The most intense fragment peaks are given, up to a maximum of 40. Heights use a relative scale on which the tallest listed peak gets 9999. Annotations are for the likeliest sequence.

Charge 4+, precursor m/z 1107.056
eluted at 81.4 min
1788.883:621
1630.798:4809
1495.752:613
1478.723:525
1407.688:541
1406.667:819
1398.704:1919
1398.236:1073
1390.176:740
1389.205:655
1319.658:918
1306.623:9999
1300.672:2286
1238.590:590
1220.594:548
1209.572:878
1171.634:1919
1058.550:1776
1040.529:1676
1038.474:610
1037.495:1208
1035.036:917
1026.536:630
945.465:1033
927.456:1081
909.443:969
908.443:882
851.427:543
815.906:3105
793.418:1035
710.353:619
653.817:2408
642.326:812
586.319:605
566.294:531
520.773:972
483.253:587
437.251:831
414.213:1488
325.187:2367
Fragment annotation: 325.187 [int PNL], 414.213 [b3], 437.251 [y3], 520.773 [b9-H2O^2+], 566.294 [y4], 586.319 [b10^2+], 642.326 [b5], 653.817 [y11^2+], 710.353 [y12^2+], 793.418 [y6], 815.906 [y14^2+], 851.427 [y15^2+], 908.443 [y7], 909.443 [y7 isotope], 927.456 [b8-H2O], 945.465 [b8], 1026.536 [b18-NH3^2+], 1035.036 [b18^2+], 1037.495 [y8], 1040.529 [b29^3+], 1058.550 [b9], 1171.634 [b10], 1209.572 [y10], 1300.672 [b11], 1306.623 [y11], 1389.205 [b26-H2O^2+], 1630.798 [y14], 1788.883 [y16]
Potential peptides:
- IHYLDTTTLIEPAPRYPSPPMGSVSAPNLPTAEDNLEYVR: 0.90
Elemental formula: C198H306N50O63S
Calculated mass: 4424.1999 Da
Explained intensity: 83%
Bonds covered: 18 of 39
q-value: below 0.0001
Protein's organism: Homo sapiens
Neutral mass: 4424.195 Da
Residues the ladder does not order: I1-Y3, L4-D5, P12-S18, P19-V24, P27-N28, T31-A32, N35-L36, Y38-R40

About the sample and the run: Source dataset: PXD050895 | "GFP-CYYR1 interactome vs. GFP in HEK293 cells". Source species: Homo sapiens. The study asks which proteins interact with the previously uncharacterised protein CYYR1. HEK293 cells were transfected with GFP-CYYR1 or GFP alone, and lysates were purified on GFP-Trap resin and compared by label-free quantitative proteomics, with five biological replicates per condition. The sample: strain: HEK293; material: cell lysate; extract: GFP-Trap affinity pull-down. Digestion protease: trypsin. Instrument and fragmentation method: Q Exactive HF-X, HCD.